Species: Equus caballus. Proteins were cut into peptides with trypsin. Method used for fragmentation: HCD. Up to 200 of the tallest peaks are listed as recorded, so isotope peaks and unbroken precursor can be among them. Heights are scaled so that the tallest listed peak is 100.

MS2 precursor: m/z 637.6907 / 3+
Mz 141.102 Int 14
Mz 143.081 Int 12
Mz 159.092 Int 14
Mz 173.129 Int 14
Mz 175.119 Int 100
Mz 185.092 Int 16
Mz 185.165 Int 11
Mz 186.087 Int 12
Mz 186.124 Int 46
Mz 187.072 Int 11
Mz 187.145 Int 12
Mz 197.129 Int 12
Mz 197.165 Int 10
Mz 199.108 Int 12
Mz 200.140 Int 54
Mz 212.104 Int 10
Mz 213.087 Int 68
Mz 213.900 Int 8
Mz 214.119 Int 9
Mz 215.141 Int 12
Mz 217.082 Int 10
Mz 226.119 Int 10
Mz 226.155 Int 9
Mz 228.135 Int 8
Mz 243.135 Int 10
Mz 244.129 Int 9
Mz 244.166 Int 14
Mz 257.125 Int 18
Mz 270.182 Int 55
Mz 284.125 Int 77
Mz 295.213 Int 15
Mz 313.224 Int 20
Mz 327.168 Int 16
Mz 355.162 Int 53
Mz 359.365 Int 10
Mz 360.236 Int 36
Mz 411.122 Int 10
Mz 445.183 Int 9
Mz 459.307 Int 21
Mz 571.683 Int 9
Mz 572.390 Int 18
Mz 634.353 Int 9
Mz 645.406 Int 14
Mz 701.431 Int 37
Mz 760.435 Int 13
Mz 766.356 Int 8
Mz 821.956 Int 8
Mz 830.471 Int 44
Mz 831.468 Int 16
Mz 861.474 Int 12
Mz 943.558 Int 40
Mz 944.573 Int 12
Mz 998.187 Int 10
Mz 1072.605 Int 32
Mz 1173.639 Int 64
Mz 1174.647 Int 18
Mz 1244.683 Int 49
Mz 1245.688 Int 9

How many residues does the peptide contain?
Length: 18 residues.

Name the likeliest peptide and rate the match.
AKLPDAAATELEELVGKR
How sure: confident

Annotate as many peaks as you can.
175.119 -> y1; 360.236 -> y3; 459.307 -> y4; 572.390 -> y5; 701.431 -> y6; 830.471 -> y7; 943.558 -> y8; 1072.605 -> y9; 1173.639 -> y10; 1244.683 -> y11; 200.140 -> b2; 313.224 -> b3; 295.213 -> b3-H2O; 197.129 -> b4-NH3++; 143.081 -> int. AA; 185.092 -> int. PD-CO; 186.124 -> int. GK; 187.072 -> int. DA; 213.087 -> int. PD; 214.119 -> int. AAA; 215.141 -> int. EL-CO; 226.119 -> int. AAT-H2O; 243.135 -> int. EL; 244.129 -> int. AAT; 270.182 -> int. LVG; 284.125 -> int. PDA; 355.162 -> int. PDAA; 831.468 -> y7 13C; 1174.647 -> y10 13C; 1245.688 -> y11 13C

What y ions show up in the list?
y1, y3, y4, y5, y6, y7, y8, y9, y10 and y11.

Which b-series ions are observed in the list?
b2 and b3.